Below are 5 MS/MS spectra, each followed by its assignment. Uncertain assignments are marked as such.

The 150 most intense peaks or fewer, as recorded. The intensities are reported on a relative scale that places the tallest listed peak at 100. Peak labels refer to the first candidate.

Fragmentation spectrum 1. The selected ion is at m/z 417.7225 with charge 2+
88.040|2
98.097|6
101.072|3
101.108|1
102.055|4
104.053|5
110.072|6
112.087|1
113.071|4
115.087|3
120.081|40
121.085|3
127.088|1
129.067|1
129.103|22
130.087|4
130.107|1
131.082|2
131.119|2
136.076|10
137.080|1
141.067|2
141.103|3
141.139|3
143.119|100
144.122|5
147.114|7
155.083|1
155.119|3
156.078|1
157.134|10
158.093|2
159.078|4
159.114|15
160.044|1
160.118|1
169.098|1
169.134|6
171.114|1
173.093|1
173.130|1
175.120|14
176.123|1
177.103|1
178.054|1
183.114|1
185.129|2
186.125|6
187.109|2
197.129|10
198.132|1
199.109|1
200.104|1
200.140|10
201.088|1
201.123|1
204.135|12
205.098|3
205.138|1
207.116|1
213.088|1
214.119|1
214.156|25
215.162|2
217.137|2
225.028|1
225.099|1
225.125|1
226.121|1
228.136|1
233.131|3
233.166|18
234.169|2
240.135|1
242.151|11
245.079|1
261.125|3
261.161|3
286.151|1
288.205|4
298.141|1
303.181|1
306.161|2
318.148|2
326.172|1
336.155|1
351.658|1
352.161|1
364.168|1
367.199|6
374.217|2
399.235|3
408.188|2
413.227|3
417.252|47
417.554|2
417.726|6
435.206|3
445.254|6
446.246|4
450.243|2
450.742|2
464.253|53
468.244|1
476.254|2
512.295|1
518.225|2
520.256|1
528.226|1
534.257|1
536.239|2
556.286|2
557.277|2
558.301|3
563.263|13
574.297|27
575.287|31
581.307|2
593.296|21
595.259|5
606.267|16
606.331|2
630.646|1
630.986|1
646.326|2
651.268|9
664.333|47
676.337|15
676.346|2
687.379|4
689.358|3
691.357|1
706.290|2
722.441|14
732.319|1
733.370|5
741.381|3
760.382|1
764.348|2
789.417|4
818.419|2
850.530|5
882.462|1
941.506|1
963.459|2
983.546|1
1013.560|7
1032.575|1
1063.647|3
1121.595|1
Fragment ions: y1 +K at 147.11, y2 +G at 204.14, y3 +Y at 367.20, y4 +P at 464.25, y5 +E at 593.30, y6 +A at 664.33, b1 +(cam)-L at 171.11, b2 +A at 242.15, b4 +EP at 468.24, y1-H2O at 129.10, y1-NH3 at 130.09, y2-H2O at 186.13, y2-NH3 at 187.11, y5-H2O at 575.29, y6-H2O at 646.33, a1 at 143.12, a2 at 214.16, p++ at 417.73, int AE-CO at 173.09, int AE at 201.09, int PY-CO at 233.13, int PY at 261.13, int AEP at 298.14, int PYG at 318.15, immonium K at 101.11, immonium E at 102.06, immonium Y at 136.08, y1-H2O isotope at 130.11, immonium Y isotope at 137.08, a1 isotope at 144.12, y2 isotope at 205.14, a2 isotope at 215.16
Top candidate: (cam)-LAEPYGK
ID confidence: 0.85
Competing matches: none of these, 0.15
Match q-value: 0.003

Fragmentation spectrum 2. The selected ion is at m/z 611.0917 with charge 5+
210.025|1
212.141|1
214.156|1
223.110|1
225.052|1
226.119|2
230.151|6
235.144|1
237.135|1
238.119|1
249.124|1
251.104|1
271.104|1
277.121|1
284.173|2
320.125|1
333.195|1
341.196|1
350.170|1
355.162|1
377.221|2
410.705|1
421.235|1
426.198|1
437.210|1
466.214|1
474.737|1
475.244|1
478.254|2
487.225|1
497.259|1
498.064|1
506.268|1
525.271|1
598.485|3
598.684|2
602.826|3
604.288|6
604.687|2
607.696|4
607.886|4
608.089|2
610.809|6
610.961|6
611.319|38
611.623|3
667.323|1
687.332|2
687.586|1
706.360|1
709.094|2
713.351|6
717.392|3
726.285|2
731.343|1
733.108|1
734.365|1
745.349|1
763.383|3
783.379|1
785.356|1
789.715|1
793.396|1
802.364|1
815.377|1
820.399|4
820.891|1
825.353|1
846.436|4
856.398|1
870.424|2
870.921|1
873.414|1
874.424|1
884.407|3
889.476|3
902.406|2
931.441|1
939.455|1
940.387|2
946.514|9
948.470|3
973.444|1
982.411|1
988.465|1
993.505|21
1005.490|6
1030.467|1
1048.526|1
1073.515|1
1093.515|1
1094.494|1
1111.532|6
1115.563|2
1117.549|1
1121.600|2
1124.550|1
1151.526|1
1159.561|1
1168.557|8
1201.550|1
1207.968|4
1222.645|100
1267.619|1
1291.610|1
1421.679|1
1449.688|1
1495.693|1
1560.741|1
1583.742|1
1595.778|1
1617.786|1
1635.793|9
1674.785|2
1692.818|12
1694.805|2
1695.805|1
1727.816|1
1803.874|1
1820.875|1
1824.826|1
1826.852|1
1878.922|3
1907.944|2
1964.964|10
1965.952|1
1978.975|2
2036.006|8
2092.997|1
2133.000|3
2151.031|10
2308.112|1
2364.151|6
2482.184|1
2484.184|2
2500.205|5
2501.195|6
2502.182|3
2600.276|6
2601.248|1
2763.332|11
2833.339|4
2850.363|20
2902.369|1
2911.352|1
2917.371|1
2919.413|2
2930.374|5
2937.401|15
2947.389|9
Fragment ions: y2 +HK at 284.17, y3 +H(cam) at 478.25, y5 +DI at 706.36, y6++ +N at 410.71, y7 +Q at 948.47, y7++ at 474.74, y8 +G at 1005.49, y9 +Y at 1168.56, y10 +V at 1267.62, y14 at 1692.82, y17 +SGK at 1964.96, y18 +A at 2036.01, y19 +D at 2151.03, y22 +GGV at 2364.15, y24 +VH at 2600.28, y25 +Y at 2763.33, y26 +S at 2850.36, y27 +S at 2937.40, y7-NH3 at 931.44, y8-NH3 at 988.47, y9-NH3 at 1151.53, y12-H2O at 1449.69, y15-NH3 at 1803.87, y23-NH3 at 2484.18, y26-NH3 at 2833.34, y27-H2O at 2919.41, b3-H2O at 271.10, int SYV at 350.17, int PQE at 355.16, int PQEA at 426.20, int PQEAV at 525.27, y17 isotope at 1965.95
Top candidate: NSSYVHGGVDASGKPQEAVYGQNDIH(cam)HK
ID confidence: 0.60
Competing matches: NSSYVHGGVDASGKPQEAVYGQND(cam)IHHK, 0.05; none of these, 0.35
Same sequence; the site is what is uncertain.

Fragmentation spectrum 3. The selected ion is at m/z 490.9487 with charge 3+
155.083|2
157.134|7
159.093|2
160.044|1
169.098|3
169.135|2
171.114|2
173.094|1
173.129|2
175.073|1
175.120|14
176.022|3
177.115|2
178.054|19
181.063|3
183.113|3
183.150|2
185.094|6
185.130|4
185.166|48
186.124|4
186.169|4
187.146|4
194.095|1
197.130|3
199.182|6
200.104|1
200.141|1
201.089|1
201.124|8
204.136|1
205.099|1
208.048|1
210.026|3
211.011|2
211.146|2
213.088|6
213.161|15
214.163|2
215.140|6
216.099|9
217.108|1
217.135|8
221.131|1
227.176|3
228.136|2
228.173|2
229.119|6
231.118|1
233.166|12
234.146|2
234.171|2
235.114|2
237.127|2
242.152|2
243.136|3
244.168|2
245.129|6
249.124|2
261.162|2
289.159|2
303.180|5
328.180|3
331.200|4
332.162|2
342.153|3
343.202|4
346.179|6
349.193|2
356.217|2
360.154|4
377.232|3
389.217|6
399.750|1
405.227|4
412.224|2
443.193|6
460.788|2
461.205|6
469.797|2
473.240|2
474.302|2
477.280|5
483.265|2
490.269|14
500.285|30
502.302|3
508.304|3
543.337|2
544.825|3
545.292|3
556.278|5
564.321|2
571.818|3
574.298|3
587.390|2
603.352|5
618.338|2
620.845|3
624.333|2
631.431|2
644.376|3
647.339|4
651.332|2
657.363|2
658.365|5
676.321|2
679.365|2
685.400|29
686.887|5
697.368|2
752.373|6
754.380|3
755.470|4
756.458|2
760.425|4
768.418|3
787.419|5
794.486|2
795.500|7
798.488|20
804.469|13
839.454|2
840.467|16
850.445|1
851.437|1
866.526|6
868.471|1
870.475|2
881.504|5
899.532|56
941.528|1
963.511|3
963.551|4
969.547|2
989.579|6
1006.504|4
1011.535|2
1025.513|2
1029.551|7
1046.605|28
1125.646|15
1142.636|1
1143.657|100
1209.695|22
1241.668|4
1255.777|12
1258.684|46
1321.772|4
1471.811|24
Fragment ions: y1 +R at 175.12, y4 +PLD at 500.29, y5 +K(cam) at 685.40, y5++ at 343.20, y6 +I at 798.49, y6++ at 399.75, y7 +T at 899.53, y8 +F at 1046.61, y9 +P at 1143.66, y10 +D at 1258.68, b2 +VL at 213.16, y9-H2O at 1125.65, y10-NH3 at 1241.67, y10-H2O++ at 620.85, b8-H2O++ at 477.28, a2 at 185.17, int PL-CO at 183.15, int DP-CO at 185.09, int TI-CO at 187.15, int TI-H2O at 197.13, int LD-CO at 201.12, int PL at 211.15, int DP at 213.09, int TI at 215.14, int PF-CO at 217.14, int FT-CO at 221.13, int LD at 229.12, int PF at 245.13, int FT at 249.12, int PFT at 346.18, int DPF at 360.15, int DPFT at 461.21, int LDPF at 473.24, int PFTIK(cam) at 644.38, a2 isotope at 186.17, b2 isotope at 214.16
Top candidate: VLDPFTIK(cam)PLDR
ID confidence: 0.75
Competing matches: none of these, 0.25

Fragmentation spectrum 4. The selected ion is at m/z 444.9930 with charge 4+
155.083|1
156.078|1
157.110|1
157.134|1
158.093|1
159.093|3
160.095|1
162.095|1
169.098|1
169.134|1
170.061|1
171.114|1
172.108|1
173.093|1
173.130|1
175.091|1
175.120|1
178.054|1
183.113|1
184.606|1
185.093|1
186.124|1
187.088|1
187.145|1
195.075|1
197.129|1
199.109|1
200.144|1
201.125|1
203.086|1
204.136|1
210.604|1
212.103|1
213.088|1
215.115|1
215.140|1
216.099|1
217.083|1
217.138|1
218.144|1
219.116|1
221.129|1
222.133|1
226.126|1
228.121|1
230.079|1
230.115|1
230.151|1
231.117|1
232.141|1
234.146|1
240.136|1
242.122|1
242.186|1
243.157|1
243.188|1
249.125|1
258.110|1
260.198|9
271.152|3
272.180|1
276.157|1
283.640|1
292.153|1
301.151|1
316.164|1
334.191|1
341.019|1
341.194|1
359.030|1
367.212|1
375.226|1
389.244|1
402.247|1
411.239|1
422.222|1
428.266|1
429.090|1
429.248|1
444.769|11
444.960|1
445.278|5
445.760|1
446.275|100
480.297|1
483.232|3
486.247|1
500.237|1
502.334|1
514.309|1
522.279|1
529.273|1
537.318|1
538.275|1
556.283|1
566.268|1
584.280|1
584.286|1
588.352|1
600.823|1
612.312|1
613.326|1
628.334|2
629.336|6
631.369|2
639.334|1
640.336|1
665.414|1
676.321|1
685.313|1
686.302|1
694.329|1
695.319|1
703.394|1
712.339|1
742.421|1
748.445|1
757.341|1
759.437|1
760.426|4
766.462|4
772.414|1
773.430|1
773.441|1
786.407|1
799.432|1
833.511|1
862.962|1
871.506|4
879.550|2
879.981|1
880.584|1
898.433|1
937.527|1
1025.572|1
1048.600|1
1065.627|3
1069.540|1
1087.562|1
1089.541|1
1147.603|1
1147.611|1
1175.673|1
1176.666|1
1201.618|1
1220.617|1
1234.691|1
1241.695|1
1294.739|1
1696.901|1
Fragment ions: y1 +K(cam) at 204.14, y2 +H at 341.19, y4 +PV at 537.32, y5 +K at 665.41, y6 +T at 766.46, y7 +I at 879.55, y8 +W at 1065.63, y10 +TQ at 1294.74, b2 +RN at 271.15, b3++ +P at 184.61, b4 +D at 483.23, b4++ at 242.12, b5 +T at 584.28, b6 +Q at 712.34, b7 +W at 898.43, y1-H2O at 186.12, y6-H2O at 748.45, y6-NH3++ at 375.23, y8-NH3 at 1048.60, y9-H2O at 1175.67, y9-NH3 at 1176.67, y9-H2O++ at 588.35, b5-H2O at 566.27, b5-H2O++ at 283.64, b6-H2O at 694.33, b6-NH3 at 695.32, b10-NH3++ at 612.31, a2 at 243.16, int PVH at 334.19, immonium W at 159.09, immonium W isotope at 160.10
Top candidate: RNPDTQWITKPVHK(cam)
ID confidence: 0.60
Competing matches: RNPDTQWITKPVH(cam)K, 0.15; none of these, 0.25
Same sequence; the site is what is uncertain.

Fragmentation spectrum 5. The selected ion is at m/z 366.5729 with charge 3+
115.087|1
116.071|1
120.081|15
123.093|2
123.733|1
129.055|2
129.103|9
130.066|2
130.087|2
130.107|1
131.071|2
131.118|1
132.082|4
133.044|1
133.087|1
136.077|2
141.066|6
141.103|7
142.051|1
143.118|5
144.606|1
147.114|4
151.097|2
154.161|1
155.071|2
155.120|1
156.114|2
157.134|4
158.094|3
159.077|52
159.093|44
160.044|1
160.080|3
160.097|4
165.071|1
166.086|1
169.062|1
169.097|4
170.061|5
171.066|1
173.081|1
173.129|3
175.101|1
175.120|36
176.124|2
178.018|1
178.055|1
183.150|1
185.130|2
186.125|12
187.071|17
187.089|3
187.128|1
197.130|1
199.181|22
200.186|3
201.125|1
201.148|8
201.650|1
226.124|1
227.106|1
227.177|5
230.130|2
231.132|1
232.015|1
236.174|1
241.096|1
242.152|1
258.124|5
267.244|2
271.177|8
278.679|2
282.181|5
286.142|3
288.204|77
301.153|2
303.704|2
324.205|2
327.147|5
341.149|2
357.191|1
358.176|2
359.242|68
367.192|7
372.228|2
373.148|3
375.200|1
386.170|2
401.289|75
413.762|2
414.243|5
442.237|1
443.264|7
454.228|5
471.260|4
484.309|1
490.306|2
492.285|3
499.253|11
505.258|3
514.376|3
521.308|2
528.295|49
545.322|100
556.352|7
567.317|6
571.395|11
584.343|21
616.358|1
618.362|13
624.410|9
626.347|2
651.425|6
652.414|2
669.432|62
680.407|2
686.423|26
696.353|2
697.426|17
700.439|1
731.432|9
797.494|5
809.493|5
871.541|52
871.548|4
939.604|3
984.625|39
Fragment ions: y1 +R at 175.12, y2 +I at 288.20, y2++ at 144.61, y3 +I at 401.29, y3++ at 201.15, y4 +L at 514.38, y5 +G at 571.40, y6 +D at 686.42, y7 +K(cam) at 871.54, y8 +I at 984.63, b2 +LI at 227.18, b5 +K(cam)DG at 584.34, b6 +L at 697.43, y1-NH3 at 158.09, y2-NH3 at 271.18, b5-NH3 at 567.32, b6-NH3 at 680.41, a2 at 199.18, a5 at 556.35, a6 at 669.43, int DGL at 286.14, int K(cam)DG at 358.18, int IK(cam)DG at 471.26, y1 isotope at 176.12, a2 isotope at 200.19, y3++ isotope at 201.65
Top candidate: LIK(cam)DGLIIR
ID confidence: 0.75
Competing matches: none of these, 0.25

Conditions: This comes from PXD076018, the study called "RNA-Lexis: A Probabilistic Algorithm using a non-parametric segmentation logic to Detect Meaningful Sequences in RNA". This one is from Homo sapiens. The proteins underwent trypsin digestion. Which instrument? Orbitrap Exploris 480. Fragment peaks have been charge-reduced to 1+ wherever their charge could be determined.